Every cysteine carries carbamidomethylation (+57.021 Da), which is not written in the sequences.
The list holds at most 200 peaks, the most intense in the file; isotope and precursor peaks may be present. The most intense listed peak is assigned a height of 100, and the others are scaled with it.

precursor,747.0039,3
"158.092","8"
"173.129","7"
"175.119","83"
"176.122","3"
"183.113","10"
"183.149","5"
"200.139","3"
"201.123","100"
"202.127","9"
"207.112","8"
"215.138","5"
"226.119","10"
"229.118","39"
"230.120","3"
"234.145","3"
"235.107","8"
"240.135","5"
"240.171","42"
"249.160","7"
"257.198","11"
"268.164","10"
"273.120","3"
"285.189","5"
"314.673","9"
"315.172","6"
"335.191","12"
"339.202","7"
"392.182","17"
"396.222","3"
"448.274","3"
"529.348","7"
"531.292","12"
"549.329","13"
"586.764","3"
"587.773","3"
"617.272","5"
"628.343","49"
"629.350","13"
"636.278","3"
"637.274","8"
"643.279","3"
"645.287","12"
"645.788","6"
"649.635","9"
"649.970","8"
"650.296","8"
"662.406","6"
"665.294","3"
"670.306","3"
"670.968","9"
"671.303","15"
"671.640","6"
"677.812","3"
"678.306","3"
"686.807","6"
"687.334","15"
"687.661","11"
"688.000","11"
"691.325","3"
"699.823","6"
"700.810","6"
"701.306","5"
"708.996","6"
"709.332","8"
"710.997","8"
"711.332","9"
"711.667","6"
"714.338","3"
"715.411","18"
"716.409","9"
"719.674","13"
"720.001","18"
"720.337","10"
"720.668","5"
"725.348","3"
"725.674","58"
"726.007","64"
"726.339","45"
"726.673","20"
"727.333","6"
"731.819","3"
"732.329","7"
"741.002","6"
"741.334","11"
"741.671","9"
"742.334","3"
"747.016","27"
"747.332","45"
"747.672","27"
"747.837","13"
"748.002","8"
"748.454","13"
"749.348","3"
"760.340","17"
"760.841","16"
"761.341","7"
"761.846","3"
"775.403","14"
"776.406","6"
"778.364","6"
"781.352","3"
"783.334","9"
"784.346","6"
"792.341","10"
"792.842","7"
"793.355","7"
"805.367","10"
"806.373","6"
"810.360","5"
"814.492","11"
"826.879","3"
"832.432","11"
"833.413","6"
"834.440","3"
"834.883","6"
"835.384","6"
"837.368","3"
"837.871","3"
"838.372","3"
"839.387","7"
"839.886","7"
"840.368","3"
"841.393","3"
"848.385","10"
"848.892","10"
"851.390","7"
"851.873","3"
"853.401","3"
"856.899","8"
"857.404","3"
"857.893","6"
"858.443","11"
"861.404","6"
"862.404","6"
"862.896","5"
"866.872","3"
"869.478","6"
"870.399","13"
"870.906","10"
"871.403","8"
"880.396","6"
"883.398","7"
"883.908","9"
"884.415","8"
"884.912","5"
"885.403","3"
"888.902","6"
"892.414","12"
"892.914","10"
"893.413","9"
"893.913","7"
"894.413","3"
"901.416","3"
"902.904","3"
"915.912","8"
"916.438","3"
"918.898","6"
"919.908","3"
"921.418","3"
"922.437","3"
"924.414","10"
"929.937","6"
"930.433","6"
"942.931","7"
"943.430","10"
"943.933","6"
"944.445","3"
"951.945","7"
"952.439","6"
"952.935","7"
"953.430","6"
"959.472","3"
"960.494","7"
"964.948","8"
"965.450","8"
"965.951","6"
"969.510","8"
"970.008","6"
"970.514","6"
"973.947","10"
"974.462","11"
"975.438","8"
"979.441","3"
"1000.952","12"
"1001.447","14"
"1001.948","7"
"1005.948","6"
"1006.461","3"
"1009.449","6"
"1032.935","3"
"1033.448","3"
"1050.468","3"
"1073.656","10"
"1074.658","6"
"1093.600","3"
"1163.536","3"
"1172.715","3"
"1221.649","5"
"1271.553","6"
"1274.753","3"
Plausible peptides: unidentified

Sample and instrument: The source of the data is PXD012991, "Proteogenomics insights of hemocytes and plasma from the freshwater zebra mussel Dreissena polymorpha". organism=Dreissena polymorpha. The sample was digested using trypsin. Instrument of acquisition: Q Exactive.